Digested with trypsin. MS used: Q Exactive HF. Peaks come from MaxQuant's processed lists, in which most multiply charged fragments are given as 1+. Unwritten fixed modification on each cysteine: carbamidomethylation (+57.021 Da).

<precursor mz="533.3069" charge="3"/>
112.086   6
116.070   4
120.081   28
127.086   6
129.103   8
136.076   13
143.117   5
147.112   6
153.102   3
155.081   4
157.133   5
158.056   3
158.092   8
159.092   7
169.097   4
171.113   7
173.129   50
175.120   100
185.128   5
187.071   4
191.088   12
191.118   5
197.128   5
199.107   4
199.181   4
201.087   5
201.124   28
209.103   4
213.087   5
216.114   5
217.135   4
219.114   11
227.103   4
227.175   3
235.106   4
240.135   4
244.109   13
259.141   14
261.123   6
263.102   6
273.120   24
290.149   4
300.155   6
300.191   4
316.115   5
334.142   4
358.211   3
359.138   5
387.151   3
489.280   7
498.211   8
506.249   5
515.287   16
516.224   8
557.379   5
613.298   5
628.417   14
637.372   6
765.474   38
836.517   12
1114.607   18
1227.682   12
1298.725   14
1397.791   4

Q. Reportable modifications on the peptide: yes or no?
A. Negative.

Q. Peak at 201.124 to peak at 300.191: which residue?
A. The two peaks differ by 99.067; this matches valine (V), residue mass 99.068.

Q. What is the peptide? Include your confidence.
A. SLVALDYAHAVALVR
Estimated confidence: 99%

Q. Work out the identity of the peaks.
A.
  175.120 y(1)+
  557.379 y(5)+
  628.417 y(6)+
  765.474 y(7)+
  836.517 y(8)+
  1114.607 y(10)+
  1227.682 y(11)+
  1298.725 y(12)+
  1397.791 y(13)+
  201.124 b(2)+
  300.191 b(3)+
  158.092 y(1)-NH3+
  173.129 a(2)+
  143.117 int(VA-CO)
  157.133 int(AL-CO)
  171.113 int(VA)
  185.128 int(AL)
  209.103 int(AH)
  235.106 int(YA)
  300.155 int(ALD)
  112.086 R-NH3 immonium
  136.076 Y immonium

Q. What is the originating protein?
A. DUF1266 domain-containing protein (SRIMR7_06845, A0ABY3YV02), residues 260 to 274.

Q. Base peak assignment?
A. Peak m/z 175.120 -> y(1)+: the last residue (R), charge 1+.